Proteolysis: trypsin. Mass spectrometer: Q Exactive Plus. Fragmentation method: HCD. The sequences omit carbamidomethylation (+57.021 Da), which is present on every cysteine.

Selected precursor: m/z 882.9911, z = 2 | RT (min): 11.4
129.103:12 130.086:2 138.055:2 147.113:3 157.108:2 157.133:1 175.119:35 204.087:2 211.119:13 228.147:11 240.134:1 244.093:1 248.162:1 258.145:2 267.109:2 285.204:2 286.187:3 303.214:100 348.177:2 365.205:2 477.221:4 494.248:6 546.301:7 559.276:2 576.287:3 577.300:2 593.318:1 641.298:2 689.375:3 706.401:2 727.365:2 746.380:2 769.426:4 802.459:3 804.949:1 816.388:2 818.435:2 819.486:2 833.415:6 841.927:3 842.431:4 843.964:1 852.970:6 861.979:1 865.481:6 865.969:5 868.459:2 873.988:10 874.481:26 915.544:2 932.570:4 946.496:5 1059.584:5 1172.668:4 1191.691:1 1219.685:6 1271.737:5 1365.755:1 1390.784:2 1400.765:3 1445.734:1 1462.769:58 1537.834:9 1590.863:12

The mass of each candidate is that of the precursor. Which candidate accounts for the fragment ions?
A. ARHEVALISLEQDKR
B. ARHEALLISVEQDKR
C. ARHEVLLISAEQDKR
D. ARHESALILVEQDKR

C. Matched b and y ions per candidate: 15 for A, 13 for B, 22 for C and 13 for D.

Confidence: 99%
Fragment matches:
303.214 → y2
1462.769 → b13
175.119 → y1
874.481 → precursor-NH3 2+
211.119 → b2-NH3
1590.863 → b14
228.147 → b2
873.988 → precursor-H2O 2+
1537.834 → y13
546.301 → y4
833.415 → y7
494.248 → b4
1219.685 → b11
1271.737 → y11
1059.584 → y9
946.496 → y8
769.426 → y13 2+
1172.668 → y10
477.221 → b4-NH3
932.570 → b8
576.287 → b5-NH3
802.459 → b7-NH3
1400.765 → y12
286.187 → y2-NH3
689.375 → b6-NH3
819.486 → b7
746.380 → y6
365.205 → b3
706.401 → b6
915.544 → b8-NH3
816.388 → y7-NH3
157.108 → y1-H2O
267.109 → internal HE
285.204 → y2-H2O
348.177 → b3-NH3
1191.691 → a11
244.093 → internal QD
593.318 → b5
1445.734 → b13-NH3